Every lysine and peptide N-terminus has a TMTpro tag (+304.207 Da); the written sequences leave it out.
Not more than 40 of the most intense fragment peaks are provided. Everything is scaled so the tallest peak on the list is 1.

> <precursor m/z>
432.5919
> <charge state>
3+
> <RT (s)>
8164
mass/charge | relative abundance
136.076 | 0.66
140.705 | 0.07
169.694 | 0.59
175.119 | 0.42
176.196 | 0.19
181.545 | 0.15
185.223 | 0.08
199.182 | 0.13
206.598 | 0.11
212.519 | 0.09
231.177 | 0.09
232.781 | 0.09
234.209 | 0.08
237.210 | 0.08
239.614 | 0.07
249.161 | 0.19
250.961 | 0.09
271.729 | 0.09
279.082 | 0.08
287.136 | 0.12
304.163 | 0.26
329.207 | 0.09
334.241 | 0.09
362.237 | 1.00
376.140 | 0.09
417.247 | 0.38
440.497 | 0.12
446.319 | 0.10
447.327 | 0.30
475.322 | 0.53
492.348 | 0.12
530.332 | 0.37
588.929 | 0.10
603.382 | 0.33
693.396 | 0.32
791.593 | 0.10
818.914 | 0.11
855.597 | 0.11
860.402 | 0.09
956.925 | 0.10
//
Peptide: GIQYLIER 99%
Modified residues: only the fixed ones
Elemental formula: C53[13C]7H99N13[15N]2O16
Calculated mass: 1294.7570 Da
Error: -2.4 ppm
Matched intensity: 58%
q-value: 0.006
Annotation: 136.076 [imm(Y)] | 175.119 [y1] | 287.136 [y2-NH3] | 304.163 [y2] | 334.241 [a1] | 362.237 [b1] | 417.247 [y3] | 447.327 [a2] | 475.322 [b2] | 530.332 [y4] | 603.382 [b3] | 693.396 [y5]

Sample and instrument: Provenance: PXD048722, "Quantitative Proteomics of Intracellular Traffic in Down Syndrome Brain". Sample source (organism): Mus musculus. Recorded for this sample: strain: Ts65Dn x B6C3F1 offspring; material: cerebral cortex synaptic fraction; extract: Triton-insoluble synaptic fraction. The digest was prepared with trypsin. Instrument | Orbitrap Fusion.